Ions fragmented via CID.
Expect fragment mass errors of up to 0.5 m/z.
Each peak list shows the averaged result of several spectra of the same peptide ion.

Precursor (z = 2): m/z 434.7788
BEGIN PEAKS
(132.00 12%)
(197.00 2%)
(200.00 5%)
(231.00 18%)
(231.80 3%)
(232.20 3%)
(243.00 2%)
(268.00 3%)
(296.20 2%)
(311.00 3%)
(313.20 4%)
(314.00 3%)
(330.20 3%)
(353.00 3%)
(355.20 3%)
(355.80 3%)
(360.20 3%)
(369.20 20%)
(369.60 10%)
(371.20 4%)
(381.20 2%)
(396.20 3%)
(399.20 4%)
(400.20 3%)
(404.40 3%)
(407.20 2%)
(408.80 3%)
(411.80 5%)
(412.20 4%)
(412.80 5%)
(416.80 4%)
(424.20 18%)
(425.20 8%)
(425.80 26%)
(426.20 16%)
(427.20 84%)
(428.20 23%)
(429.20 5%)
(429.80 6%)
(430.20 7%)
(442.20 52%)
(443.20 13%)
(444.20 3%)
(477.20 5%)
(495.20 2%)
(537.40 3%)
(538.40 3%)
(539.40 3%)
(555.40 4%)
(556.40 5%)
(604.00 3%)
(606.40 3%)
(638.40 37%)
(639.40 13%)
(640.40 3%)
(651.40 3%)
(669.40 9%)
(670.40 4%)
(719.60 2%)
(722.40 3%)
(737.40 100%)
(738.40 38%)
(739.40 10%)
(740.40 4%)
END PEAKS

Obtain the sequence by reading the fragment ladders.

The precursor ion (m/z 434.7788, charge 2+) has a neutral mass of 867.543 Da.

Series: y; read from: C-terminus; start: water plus a proton (19.018):
y1 132.00: +112.98 = L/I
y2 231.00: +99.00 = V
y3 330.20: +99.20 = V
y4 427.20: +97.00 = P
y6 669.40: +242.20 = possibly E + L/I, or K/Q + N
MH+ minus the last y ion: 199.15 = possibly A + K/Q

Reading the b ions from the N-terminus, with a proton (1.007) as the start:
b2 200.00: +198.99 = possibly A + K/Q
b3 313.20: +113.20 = L/I
b4 442.20: +129.00 = E
b6 638.40: +196.20 = possibly P + V
b7 737.40: +99.00 = V
Last b -> MH+ - H2O (whole peptide): 113.14 = L/I

That gives [gap 198.99]LEPVVL; these steps do not settle the rest. I and L are not distinguished.

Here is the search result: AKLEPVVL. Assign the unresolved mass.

- AK: calculated 199.132, observed 198.99
The whole peptide comes to 867.543 Da, against 867.543 measured.

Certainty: 99%
Assigned peaks: b7 737.40, y4 427.20, b4 442.20, b7 iso1 738.40, b6 638.40, precursor-H2O^2 425.80, y4 iso1 428.20, b7^2 369.20, y2 231.00, b4-H2O 424.20, b4 iso1 443.20, b6 iso1 639.40, y1 132.00, y6 669.40, b2 200.00, y6 iso1 670.40, b3 313.20, y6-H2O 651.40, y3 330.20, b3-NH3 296.20